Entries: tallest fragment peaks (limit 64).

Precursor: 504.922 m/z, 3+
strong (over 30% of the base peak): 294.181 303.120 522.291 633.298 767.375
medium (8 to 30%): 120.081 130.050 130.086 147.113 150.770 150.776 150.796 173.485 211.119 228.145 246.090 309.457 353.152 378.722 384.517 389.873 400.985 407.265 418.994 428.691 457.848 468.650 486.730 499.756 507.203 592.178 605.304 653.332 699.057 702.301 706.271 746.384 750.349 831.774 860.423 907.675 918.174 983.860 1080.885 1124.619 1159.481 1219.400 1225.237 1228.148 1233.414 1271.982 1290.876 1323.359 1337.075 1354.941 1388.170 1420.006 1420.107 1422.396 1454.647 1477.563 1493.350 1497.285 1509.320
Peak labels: 120.081 = immonium F, 130.086 = y1-NH3, 147.113 = y1, 211.119 = b2-NH3, 228.145 = b2, 246.090 = int(NM), 294.181 = y2, 407.265 = y3, 522.291 = y4, 605.304 = a5, 633.298 = b5, 653.332 = y5, 746.384 = b6, 750.349 = y6-NH3, 767.375 = y6, 860.423 = b7
ID: ARFEELNMDLFK - 0.99
Elemental formula: C68H105N17O20S
Intensity explained: 46%
Precursor neutral mass: 1511.744 Da
Residues whose order the peaks leave open: A1-R2, F3-E5

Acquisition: The sample was taken from Chlamydomonas reinhardtii. The sample: material: soluble secretome of mating gametes; extract: SDS-PAGE gel slice, tryptic digest. Digestion: trypsin. MS/MS acquired on Orbitrap Fusion.